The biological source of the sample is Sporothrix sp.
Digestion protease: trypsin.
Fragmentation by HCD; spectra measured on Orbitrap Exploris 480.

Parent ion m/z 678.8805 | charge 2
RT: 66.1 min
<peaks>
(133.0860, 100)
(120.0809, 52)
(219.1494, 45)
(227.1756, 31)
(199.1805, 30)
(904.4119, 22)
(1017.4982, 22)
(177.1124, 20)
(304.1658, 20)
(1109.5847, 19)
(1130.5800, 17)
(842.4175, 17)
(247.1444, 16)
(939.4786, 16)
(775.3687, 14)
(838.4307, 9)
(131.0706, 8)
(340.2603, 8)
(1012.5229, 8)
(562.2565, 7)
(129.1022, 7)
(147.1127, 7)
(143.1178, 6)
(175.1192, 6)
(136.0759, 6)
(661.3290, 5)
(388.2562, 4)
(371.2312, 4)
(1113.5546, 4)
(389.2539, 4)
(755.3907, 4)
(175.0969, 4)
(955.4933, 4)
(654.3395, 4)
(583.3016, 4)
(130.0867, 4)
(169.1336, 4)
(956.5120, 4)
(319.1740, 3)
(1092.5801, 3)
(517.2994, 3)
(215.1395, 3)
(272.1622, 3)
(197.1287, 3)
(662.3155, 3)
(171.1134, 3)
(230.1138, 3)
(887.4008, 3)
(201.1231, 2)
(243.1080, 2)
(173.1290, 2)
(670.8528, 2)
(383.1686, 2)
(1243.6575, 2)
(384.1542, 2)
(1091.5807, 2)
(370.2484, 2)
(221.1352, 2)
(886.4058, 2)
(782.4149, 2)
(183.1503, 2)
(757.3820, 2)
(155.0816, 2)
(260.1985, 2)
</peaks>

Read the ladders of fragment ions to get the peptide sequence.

Taking the precursor at m/z 678.8805 with its charge of 2+, we get a neutral mass of 1355.746 Da.

Beginning at water plus a proton (19.018), read the y ions from the C-terminus:
y1 175.1192: +156.1014 = R
y3 319.1740: +144.0548 = possibly G + S (order not shown)
y5 562.2565: +243.0825 = possibly D + Q, or E + N, or G + W (order not shown)
y6 661.3290: +99.0725 = V
y7 775.3687: +114.0397 = N
y8 904.4119: +129.0432 = E
y9 1017.4982: +113.0863 = L/I
y10 1130.5800: +113.0818 = L/I
y11 1243.6575: +113.0775 = L/I
Going from the last y ion to the whole peptide (MH+): 113.10 = L/I

Here is the b series, read from the N-terminus and starting from a proton (1.007):
b2 227.1756: +226.1683 = tentatively L/I + L/I
b3 340.2603: +113.0847 = L/I

Together the steps give LLLLENV<gap 243.0825><gap 144.0548>R, with each open stretch written as its mass. Any L could be I.

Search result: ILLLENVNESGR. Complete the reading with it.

243.0825 Da is NE, whose residues add up to 243.086.
144.0548 Da is SG, whose residues add up to 144.053.
Calculated mass 1355.741 Da; observed 1355.746 Da.

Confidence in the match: 0.99
Marked peaks: 227.1756 -> b2, 199.1805 -> a2, 904.4119 -> y8, 1017.4982 -> y9, 1130.5800 -> y10, 775.3687 -> y7, 340.2603 -> b3, 562.2565 -> y5, 175.1192 -> y1, 661.3290 -> y6, 1113.5546 -> y10-NH3, 319.1740 -> y3, 1243.6575 -> y11, 886.4058 -> y8-H2O
Likely also present: AGNTGISTAFFNR, charge 2, m/z 678.34; its peaks: 243.1080 -> b3, 583.3016 -> y4, 654.3395 -> y5, 842.4175 -> y7, 1012.5229 -> y9